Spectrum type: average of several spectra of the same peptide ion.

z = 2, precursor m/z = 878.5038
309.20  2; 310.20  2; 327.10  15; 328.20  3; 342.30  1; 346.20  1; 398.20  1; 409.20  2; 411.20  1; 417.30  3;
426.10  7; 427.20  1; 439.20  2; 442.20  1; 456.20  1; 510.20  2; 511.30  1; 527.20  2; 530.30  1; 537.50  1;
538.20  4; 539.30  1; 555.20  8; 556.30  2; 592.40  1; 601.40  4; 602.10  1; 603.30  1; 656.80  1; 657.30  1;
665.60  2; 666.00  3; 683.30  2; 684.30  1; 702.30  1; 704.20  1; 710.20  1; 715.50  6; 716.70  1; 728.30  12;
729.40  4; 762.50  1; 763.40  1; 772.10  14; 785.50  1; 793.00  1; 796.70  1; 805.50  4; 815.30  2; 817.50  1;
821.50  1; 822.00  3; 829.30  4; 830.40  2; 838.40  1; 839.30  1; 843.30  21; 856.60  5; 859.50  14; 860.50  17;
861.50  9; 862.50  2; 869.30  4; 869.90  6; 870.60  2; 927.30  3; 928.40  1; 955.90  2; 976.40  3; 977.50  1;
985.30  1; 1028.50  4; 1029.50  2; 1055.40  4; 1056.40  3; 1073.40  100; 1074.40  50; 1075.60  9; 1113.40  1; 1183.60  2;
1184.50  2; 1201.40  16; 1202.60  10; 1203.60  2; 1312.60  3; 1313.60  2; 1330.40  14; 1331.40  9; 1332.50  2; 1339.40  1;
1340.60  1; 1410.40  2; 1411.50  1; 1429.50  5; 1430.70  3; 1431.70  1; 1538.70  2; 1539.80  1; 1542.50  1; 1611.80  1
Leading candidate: NVLVEKPFTPTLAQAK - 99%
Formula: C81H134N20O23; Theoretical neutral mass: 1754.9931 Da; Matched intensity: 64%; Protein: Uncharacterized oxidoreductase YhhX (yhhX, P46853); Protein's organism: Escherichia coli
What each peak is:
| m/z | ion |
|---|---|
| 327.10 | b3 |
| 426.10 | b4 |
| 427.20 | b4 13C |
| 538.20 | b5-NH3 |
| 539.30 | b5-NH3 13C |
| 555.20 | b5 |
| 556.30 | b5 13C |
| 601.40 | y11 2+ |
| 715.50 | y13 2+ |
| 728.30 | y7 |
| 729.40 | y7 13C |
| 772.10 | y14 2+ |
| 829.30 | y8 |
| 830.40 | y8 13C |
| 869.30 | prec-H2O 2+ |
| 927.30 | b8 |
| 928.40 | b8 13C |
| 976.40 | y9 |
| 977.50 | y9 13C |
| 1028.50 | b9 |
| 1029.50 | b9 13C |
| 1055.40 | y10-H2O |
| 1073.40 | y10 |
| 1074.40 | y10 13C |
| 1201.40 | y11 |
| 1202.60 | y11 13C |
| 1312.60 | y12-H2O |
| 1330.40 | y12 |
| 1331.40 | y12 13C |
| 1429.50 | y13 |
| 1430.70 | y13 13C |

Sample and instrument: Sample organism: Escherichia coli. Fragmented by CID. Expect fragment mass errors of up to 0.5 m/z.